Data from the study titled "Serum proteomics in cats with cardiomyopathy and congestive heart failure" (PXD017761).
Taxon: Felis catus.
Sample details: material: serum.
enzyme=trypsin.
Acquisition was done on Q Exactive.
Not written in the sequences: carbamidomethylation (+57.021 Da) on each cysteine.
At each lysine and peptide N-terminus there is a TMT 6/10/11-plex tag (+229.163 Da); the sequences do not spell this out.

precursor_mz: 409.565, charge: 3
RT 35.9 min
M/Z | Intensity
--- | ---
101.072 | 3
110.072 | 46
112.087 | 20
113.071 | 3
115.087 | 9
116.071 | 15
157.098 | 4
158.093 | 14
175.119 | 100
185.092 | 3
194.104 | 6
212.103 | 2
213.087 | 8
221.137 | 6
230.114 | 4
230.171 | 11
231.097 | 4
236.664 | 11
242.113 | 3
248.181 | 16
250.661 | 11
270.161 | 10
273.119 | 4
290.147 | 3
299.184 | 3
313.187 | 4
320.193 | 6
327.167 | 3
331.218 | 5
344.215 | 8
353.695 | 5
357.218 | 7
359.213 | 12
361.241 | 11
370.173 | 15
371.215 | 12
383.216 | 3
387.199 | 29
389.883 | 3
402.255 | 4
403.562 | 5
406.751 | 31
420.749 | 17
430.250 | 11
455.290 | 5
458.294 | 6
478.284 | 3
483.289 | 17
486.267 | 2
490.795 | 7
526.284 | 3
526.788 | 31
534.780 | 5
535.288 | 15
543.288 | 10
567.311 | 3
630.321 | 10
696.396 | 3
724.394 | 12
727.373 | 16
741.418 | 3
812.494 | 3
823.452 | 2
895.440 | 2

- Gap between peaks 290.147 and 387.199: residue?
  That is a gap of 97.052, so it matches proline (P) (residue mass 97.053).

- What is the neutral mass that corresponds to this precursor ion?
  1225.673 Da = 3 × (m/z − 1.00728).

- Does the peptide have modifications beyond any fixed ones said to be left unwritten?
  Nope.

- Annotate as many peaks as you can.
  175.119: y1 +R; 290.147: y2 +D; 387.199: y3 +P; 194.104: y3++; 486.267: y4 +V; 543.288: y5 +G; 630.321: y6 +S; 727.373: y7 +P; 344.215: b1 +N; 250.661: b2++ +R; 299.184: b3++ +P; 741.418: b5 +SG; 371.215: b5++; 420.749: b6++ +V; 526.788: b8++ +PD; 158.093: y1-NH3; 273.119: y2-NH3; 370.173: y3-NH3; 483.289: b2-NH3; 724.394: b5-NH3; 403.562: p-H2O+++; 157.098: internal GV; 185.092: internal PS; 213.087: internal PD; 242.113: internal PSG; 112.087: imm(R-NH3); 230.171: whole tag

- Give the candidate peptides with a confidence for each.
  #1 NRPSGVPDR: 99%

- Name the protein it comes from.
  Ig-like domain-containing protein (A0ABI7ZXK8), residues 118 to 126 (shared; other genes: 19).

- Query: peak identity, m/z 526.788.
  The peak at m/z 526.788 is assigned to b8++, which represents the first 8 residues (NRPSGVPD), charge 2+.

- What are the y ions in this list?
  y1, y2, y3, y4, y5, y6 and y7.